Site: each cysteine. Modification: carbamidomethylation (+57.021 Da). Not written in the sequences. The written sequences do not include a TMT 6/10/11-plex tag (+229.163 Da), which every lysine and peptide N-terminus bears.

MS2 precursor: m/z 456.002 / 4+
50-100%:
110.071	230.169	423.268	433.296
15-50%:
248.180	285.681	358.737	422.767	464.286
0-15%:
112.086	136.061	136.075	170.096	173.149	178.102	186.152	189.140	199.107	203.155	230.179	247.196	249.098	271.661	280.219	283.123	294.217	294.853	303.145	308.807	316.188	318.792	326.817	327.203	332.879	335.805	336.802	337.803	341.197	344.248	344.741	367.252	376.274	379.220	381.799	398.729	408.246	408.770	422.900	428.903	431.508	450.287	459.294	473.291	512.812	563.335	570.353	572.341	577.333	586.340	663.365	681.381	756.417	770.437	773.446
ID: KEQT[Phospho]PEHGK
Match probability: 0.99
Competing matches: -
Matched intensity: 47%
Bond coverage: 7 of 8
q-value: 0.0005
Measured neutral mass: 1819.979 Da
Residues whose order the peaks leave open: P5-E6
Identified fragments: 110.071 is Imm-H, 230.169 is intact tag, 285.681 is y(3) 2+, 294.217 is b(1) 2+, 341.197 is y(4)-H2O 2+, 358.737 is b(2) 2+, 376.274 is y(1), 398.729 is y(5) 2+, 422.767 is b(3) 2+, 431.508 is prec-H3PO4 4+, 433.296 is y(2), 464.286 is b(4)-H3PO4 2+, 512.812 is b(5)-H3PO4 2+, 570.353 is y(3), 577.333 is b(6)-H3PO4 2+, 681.381 is y(4)-H2O

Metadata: Species: Homo sapiens. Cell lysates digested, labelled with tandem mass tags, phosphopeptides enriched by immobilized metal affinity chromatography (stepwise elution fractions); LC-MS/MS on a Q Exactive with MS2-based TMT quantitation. enzyme=trypsin. Tandem mass spectra were obtained on Q Exactive.